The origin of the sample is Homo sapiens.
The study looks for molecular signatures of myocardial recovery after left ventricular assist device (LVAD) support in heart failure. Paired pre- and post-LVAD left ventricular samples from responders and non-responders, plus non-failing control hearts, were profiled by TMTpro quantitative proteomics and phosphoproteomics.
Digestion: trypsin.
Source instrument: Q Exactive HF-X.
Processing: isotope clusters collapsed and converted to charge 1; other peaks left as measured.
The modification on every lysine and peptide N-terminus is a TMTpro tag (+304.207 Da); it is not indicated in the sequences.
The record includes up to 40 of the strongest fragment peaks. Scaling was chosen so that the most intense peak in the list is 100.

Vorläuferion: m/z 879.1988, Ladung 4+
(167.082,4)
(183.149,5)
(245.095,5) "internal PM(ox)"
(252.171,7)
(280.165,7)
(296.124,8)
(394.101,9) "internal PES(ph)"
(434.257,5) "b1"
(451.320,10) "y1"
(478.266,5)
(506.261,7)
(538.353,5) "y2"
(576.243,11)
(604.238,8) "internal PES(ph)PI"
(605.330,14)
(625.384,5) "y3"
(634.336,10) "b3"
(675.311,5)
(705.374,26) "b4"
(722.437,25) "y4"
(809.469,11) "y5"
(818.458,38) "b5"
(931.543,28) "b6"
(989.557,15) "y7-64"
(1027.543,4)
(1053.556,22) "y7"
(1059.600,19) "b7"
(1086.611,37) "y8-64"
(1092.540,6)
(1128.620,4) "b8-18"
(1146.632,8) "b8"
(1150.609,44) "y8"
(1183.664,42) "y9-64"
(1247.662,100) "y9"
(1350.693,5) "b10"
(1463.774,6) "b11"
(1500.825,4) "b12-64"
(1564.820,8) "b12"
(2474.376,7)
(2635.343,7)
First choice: EAEALLQSM(ox)GLTPES(ph)PIVPPPM(ox)SPSSK
Confidence: highly likely
Modified residues: oxidation on M9, phosphorylation on S15 and oxidation on M22
Formula: C138[13C]14H252N31[15N]4O52PS2
Calculated mass: 3512.7681 Da
Bond coverage: 18 of 26
Taxon: Homo sapiens
Residues whose order the peaks leave open: A2-E3, M9-G10, P13-V18, P21-M22